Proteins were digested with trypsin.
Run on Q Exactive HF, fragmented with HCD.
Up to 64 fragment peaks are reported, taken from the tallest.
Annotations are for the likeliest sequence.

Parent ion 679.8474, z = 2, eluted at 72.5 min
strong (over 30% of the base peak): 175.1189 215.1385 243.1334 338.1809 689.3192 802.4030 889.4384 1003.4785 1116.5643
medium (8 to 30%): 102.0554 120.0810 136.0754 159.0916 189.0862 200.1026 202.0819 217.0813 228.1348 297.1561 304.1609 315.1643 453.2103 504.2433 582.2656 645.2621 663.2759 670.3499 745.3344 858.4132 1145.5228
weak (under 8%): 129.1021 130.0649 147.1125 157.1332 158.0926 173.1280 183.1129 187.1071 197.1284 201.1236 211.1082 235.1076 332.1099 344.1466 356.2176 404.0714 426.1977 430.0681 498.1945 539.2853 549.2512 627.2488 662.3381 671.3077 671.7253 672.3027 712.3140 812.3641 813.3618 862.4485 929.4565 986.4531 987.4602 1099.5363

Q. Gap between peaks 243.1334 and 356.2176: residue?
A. Delta = 113.0842; match: leucine or isoleucine (L/I) (residue mass 113.0841).

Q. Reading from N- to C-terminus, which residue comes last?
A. Arginine (R)

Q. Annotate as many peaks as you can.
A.
mz,ion
102.0554,Imm-E
158.0926,y1-NH3
173.1280,SL-CO internal
175.1189,y1
183.1129,SL-H2O internal
200.1026,QA internal
201.1236,SL internal
202.0819,NS internal
215.1385,a2
228.1348,LN internal
243.1334,b2
297.1561,LNS-H2O internal
304.1609,y2
315.1643,LNS internal
356.2176,b3
504.2433,y4
539.2853,b5-H2O
671.3077,y6-H2O
689.3192,y6
802.4030,y7
889.4384,y8
986.4531,y9-NH3
987.4602,y9-NH3 M+1
1003.4785,y9
1099.5363,y10-NH3
1116.5643,y10

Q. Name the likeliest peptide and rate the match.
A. LELNSLGQAEER
Certainty: high

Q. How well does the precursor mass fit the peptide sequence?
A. Against the calculated m/z of 679.8492, the error is -2.6 ppm.